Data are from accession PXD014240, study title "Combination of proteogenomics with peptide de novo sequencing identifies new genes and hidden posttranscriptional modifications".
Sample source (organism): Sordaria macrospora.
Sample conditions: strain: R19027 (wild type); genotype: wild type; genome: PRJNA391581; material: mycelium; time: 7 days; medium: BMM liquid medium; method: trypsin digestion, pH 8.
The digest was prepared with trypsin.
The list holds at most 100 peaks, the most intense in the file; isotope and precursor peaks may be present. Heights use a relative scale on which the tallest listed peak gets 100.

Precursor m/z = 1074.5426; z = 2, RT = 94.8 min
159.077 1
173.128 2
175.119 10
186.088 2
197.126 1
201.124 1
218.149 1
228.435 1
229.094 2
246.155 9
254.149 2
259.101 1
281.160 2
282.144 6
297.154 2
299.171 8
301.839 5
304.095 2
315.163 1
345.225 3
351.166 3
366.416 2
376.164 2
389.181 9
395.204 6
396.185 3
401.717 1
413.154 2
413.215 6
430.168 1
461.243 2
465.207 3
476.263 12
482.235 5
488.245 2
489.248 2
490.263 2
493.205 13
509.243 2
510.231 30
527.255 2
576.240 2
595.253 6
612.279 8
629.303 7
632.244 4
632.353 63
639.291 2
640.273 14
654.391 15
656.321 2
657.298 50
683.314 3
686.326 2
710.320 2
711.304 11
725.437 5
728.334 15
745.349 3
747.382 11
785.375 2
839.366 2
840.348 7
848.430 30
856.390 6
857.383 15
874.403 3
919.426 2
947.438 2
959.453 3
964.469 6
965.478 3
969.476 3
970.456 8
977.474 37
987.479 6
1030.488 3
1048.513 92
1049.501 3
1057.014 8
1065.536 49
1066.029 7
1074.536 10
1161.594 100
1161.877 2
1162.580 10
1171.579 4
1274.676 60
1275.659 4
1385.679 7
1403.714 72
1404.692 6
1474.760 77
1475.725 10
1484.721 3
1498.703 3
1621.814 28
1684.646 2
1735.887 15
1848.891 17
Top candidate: QGLNNFAEILAETDGVMVAR
Est. probability: 99%
Modified residues: none
Precursor mass error: +1.2 ppm
Share of listed intensity explained: 78%
Bonds covered: 17 of 19
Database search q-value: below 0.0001
Source protein: Pyruvate kinase (SMACR_04927, A0A8S8ZME6)
Location: 258-277
Organism: Sordaria macrospora
Ions assigned: 175.12 y1, 186.09 b2, 229.09 internal NN, 246.16 y2, 281.16 b3-H2O, 282.14 b3-NH3, 299.17 b3, 345.23 y3, 376.16 internal NNF, 395.20 b4-H2O, 396.19 b4-NH3, 413.22 b4, 476.26 y4, 489.25 internal LNNF, 509.24 b5-H2O, 510.23 b5-NH3, 527.26 b5, 632.35 y6, 656.32 b6-H2O, 657.30 b6-NH3, 728.33 b7-NH3, 747.38 y7, 848.43 y8, 856.39 b8-H2O, 857.38 b8-NH3, 874.40 b8, 959.45 y9-H2O, 969.48 b9-H2O, 970.46 b9-NH3, 977.47 y9, 987.48 b9, 1030.49 y10-H2O, 1048.51 y10, 1065.54 p-H2O++, 1066.03 p-H2O++ 13C, 1074.54 p++, 1161.59 y11, 1274.68 y12, 1403.71 y13, 1474.76 y14, 1498.70 b14-H2O, 1621.81 y15, 1735.89 y16